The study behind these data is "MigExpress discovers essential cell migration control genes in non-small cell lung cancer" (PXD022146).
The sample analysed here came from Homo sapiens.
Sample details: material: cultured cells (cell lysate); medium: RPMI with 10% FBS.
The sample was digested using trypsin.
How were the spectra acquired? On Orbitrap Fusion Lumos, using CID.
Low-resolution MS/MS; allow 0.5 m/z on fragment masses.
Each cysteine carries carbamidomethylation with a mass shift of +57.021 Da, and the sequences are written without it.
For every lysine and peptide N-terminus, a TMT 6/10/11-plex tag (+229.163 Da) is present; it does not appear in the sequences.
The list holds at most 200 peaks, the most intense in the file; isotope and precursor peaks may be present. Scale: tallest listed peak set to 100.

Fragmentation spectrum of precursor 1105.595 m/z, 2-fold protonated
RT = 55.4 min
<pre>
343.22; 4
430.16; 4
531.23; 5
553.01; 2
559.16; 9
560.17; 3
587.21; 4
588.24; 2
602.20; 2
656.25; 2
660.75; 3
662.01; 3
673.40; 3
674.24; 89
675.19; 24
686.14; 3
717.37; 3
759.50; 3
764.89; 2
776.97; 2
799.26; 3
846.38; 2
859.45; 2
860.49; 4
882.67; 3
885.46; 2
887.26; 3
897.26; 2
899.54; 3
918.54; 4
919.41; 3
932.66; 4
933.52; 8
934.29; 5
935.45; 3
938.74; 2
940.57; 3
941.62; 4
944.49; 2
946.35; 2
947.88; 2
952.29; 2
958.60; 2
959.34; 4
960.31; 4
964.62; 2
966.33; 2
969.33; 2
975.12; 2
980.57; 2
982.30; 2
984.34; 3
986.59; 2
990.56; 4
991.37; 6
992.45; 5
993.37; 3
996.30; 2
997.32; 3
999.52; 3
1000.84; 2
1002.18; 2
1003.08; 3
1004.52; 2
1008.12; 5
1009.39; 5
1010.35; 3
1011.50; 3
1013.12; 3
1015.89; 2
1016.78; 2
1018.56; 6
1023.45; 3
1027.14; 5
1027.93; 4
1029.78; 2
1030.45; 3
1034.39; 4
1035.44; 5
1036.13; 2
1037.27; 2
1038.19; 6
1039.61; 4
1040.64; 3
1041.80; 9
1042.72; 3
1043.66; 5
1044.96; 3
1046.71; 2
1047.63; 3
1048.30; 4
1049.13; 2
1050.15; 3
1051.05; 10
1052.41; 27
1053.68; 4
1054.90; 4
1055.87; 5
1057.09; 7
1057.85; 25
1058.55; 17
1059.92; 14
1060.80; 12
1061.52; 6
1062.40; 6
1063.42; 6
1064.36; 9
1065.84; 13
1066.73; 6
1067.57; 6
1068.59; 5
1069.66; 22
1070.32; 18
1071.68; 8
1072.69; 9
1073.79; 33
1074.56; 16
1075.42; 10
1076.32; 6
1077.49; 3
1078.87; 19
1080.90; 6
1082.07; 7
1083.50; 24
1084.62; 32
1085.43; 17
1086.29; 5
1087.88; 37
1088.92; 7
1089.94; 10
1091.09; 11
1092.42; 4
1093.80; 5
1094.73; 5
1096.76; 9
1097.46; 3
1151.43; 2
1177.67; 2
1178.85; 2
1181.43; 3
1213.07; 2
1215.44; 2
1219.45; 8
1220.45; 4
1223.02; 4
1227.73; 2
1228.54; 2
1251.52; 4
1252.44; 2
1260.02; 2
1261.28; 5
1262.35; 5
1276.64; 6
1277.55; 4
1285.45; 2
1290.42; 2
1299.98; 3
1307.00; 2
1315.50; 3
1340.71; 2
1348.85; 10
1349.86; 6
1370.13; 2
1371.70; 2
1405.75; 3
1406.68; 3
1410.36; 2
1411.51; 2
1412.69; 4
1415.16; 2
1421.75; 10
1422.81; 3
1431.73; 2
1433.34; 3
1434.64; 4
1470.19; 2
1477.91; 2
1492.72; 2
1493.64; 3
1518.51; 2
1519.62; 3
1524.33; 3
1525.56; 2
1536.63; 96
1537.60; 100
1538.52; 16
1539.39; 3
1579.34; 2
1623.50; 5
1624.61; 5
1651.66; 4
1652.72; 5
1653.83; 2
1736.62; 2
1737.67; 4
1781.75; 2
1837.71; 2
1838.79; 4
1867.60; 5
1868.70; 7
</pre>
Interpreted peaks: 343.22 [b1] | 559.16 [b3] | 560.17 [b3 isotope] | 587.21 [y5] | 588.24 [y5 isotope] | 656.25 [b4-H2O] | 674.24 [b4] | 675.19 [b4 isotope] | 1096.76 [prec-H2O 2+] | 1276.64 [y11] | 1277.55 [y11 isotope] | 1421.75 [y12-H2O] | 1536.63 [y13]
Candidate sequences:
* LSEDPYGIFCLVLTPTR: 0.99
Modifications: only the fixed ones
Share of listed intensity explained: 20%
Backbone bonds with an ion: 5 of 16
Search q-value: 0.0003
Protein match: Probable ATP-dependent RNA helicase DDX49 (DDX49, Q9Y6V7)
Residues: 64-80
Order not shown by the fragments: S2-E3, P5-Y6, G7-V12, L13-R17